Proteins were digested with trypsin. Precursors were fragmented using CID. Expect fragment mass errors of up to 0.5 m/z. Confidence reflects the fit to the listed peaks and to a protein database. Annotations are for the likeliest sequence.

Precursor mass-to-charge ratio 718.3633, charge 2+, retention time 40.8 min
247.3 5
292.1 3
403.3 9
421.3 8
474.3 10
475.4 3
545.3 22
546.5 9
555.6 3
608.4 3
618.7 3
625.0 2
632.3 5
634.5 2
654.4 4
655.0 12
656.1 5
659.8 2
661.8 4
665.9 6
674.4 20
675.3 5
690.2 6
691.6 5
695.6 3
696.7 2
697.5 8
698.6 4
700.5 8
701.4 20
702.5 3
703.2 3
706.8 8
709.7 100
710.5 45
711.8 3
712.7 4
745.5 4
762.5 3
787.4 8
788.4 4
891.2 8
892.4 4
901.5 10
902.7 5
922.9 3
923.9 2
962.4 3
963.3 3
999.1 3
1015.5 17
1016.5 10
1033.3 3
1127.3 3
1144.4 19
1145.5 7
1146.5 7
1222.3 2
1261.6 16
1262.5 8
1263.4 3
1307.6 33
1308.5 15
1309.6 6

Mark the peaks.
- 403.3: y3
- 474.3: y4
- 545.3: y5
- 674.4: y6
- 787.4: y7
- 901.5: y8
- 1015.5: y9
- 1144.4: y10
- 1307.6: y11
- 654.4: y11^2
- 292.1: b2
- 421.3: b3
- 962.4: b8
- 1261.6: b11
- 632.3: b5-17
- 745.5: b6-17
- 709.7: precursor-18^2
- 475.4: y4 iso1
- 546.5: y5 iso1
- 675.3: y6 iso1
- 788.4: y7 iso1
- 902.7: y8 iso1
- 1145.5: y10 iso1
- 1262.5: b11 iso1
- 1308.5: y11 iso1

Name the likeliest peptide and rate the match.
{"KYENNLEAALDR": "99%"}

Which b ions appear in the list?
b2, b3, b8 and b11.

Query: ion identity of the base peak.
m/z 709.7, ion precursor-18^2, the whole peptide after loss of water.

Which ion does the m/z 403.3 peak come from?
For m/z 403.3, the assignment is y3: the last 3 residues (LDR), charge 1+.

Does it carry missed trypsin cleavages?
Yes: after K1 (1 in all).